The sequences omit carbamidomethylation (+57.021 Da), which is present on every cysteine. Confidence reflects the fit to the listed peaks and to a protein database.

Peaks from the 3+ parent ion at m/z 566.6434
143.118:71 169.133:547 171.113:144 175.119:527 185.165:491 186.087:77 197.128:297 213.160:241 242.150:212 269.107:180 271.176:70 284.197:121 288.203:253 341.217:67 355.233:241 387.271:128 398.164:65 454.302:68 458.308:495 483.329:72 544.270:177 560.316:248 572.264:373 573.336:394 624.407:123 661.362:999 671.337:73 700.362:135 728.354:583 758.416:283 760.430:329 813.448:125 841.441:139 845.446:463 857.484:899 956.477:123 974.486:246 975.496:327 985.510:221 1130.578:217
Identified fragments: 175.119 [y1 +R]; 560.316 [y5]; 661.362 [y6 +T]; 760.430 [y7 +V]; 857.484 [y8 +P]; 269.107 [b2 +HM]; 572.264 [b5 +FGV]; 671.337 [b6 +V]; 728.354 [b7 +G]; 841.441 [b8 +I]; 398.164 [b3-H2O]; 544.270 [a5]; 700.362 [a7]; 813.448 [a8]; 143.118 [internal GI-CO]; 169.133 [internal PV-CO]; 171.113 [internal GI]; 186.087 [internal AN]; 197.128 [internal PV]
Peptide call: HMFGVVGIPVTSLANR
Match confidence: almost certain, 99%
Runners-up: nothing close
Elemental formula: C76H124N22O20S
Calculated mass: 1696.9083 Da
Precursor error: +0.0 ppm
Share of listed intensity explained: 55%
Bond coverage: 9 of 15
Protein: 2-hydroxyacyl-CoA lyase (KK1_010833, A0A151TX24)
Residues: 20-35
Organism: Cajanus cajan
Measured neutral mass: 1696.908 Da
Stretches of unproven order: H1-M2, F3-V5, S12-N15
Probably co-isolated: LVAGLLGVESGQDAVIR [z=3] - 213.160 [b2]; 284.197 [b3]; 288.203 [y2]; 341.217 [b4]; 387.271 [y3]; 454.302 [b5]; 458.308 [y4]; 573.336 [y5]; 624.407 [b7]; 758.416 [y7]; 845.446 [y8]; 974.486 [y9]; 1130.578 [y11]

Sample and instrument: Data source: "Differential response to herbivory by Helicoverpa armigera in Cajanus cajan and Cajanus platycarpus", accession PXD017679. The sample is from Cajanus cajan. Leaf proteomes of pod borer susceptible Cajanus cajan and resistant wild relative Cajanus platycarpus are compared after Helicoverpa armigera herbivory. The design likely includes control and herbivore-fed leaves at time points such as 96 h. Conditions of this sample: material: leaf. Enzyme: trypsin. Run on Q Exactive HF.